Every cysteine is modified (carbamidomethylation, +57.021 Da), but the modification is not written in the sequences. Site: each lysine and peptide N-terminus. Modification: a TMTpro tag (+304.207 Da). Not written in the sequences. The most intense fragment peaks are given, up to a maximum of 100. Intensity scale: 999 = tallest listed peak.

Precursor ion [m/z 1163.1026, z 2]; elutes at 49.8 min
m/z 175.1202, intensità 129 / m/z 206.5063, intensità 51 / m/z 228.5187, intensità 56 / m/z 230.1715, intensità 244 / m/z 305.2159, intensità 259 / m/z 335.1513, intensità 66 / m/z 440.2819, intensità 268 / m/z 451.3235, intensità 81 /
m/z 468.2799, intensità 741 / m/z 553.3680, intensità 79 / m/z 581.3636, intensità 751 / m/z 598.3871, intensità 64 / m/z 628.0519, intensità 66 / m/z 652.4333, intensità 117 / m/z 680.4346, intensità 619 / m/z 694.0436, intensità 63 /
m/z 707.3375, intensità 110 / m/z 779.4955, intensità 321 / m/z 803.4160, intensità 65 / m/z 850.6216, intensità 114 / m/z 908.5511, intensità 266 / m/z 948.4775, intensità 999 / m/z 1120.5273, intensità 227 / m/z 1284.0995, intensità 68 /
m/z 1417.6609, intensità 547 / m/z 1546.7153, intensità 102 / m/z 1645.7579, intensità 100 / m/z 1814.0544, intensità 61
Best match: YLVVEPAEGDGALCLVCR, probability 99%
Modifications: only the fixed ones
Chemical formula: C95[13C]7H166N24[15N]2O31S2
Theoretical neutral mass: 2324.1829 Da
Intensity explained: 86%
Protein: EPM2A-interacting protein 1 (Epm2aip1, Q8VEH5)
Species: Mus musculus
Observed mass: 2324.191 Da
Residues the ladder does not order: P6-E8, G9-D10, G11-L13, C14-V16
Fragment annotation: 175.1202 -> y1, 305.2159 -> whole tag, 335.1513 -> y2, 440.2819 -> a1, 468.2799 -> b1, 553.3680 -> a2, 581.3636 -> b2, 652.4333 -> a3, 680.4346 -> b3, 707.3375 -> y5, 779.4955 -> b4, 908.5511 -> b5, 948.4775 -> y8, 1120.5273 -> y10, 1417.6609 -> y13, 1546.7153 -> y14, 1645.7579 -> y15

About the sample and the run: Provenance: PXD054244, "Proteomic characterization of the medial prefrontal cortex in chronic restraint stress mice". The sample analysed here came from Mus musculus. Experimental condition: material: medial prefrontal cortex. The proteins had been digested by trypsin. The mass spectrometer used for acquisition was Orbitrap Fusion Lumos.